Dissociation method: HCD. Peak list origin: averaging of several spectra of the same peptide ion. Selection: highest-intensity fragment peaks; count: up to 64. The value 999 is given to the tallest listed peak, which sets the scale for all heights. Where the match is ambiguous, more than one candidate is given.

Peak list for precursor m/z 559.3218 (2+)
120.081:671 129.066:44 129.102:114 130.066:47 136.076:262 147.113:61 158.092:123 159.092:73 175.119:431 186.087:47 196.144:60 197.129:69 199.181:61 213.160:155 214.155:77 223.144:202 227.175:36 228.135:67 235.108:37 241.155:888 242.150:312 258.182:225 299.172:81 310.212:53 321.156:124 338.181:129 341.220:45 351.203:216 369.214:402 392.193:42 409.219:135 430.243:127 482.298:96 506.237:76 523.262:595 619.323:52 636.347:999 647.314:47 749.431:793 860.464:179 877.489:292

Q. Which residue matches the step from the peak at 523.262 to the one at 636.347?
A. Gap of 113.085 observed, consistent with residue mass 113.084 for leucine or isoleucine (L/I).

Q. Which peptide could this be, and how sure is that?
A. [+27.9949]-VLQLINAYR (prob. 0.99)

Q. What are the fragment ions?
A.
y1 +R	175.119
y2 +Y	338.181
y3 +A	409.219
y4 +N	523.262
y5 +I	636.347
y6 +L	749.431
y7 +Q	877.489
b2 +[+27.9949]-VL	241.155
b3 +Q	369.214
b4 +L	482.298
y1-NH3	158.092
y2-NH3	321.156
y3-NH3	392.193
y4-NH3	506.237
y5-NH3	619.323
y7-NH3	860.464
b2-H2O	223.144
b3-H2O	351.203
a2	213.160
a3	341.220
NA internal	186.087
LI-CO internal	199.181
LQ-CO internal	214.155
LI internal	227.175
IN internal	228.135
AY internal	235.108
LQ internal	242.150
INA internal	299.172
Y immonium	136.076

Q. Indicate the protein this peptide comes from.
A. 2-oxoglutarate dehydrogenase E1 component (sucA, P0AFG3), residues 92 to 100.